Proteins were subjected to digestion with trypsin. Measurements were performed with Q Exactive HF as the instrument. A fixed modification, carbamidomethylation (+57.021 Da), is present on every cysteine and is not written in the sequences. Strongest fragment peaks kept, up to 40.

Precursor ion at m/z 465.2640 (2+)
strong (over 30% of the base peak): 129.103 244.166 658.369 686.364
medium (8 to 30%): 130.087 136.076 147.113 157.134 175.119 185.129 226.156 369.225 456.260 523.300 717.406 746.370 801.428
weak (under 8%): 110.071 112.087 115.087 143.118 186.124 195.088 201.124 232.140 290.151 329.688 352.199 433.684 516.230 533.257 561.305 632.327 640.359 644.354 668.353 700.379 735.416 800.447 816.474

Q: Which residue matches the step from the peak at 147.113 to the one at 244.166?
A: Gap of 97.053 observed, consistent with residue mass 97.053 for proline (P).

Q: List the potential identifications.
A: [Acetyl]-AVRPGYPK
Estimated probability: 85%

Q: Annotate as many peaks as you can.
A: imm. R-NH3 = 112.087; y1-H2O = 129.103; y1-NH3 = 130.087; imm. Y = 136.076; y1 = 147.113; a2 = 185.129; y2-H2O = 226.156; y2 = 244.166; b3-NH3 = 352.199; b3 = 369.225; precursor-H2O^2 = 456.260; b5 = 523.300; y5 = 561.305; a6 = 658.369; b6-H2O = 668.353; b6 = 686.364; y6-NH3 = 700.379; y6 = 717.406; y7 = 816.474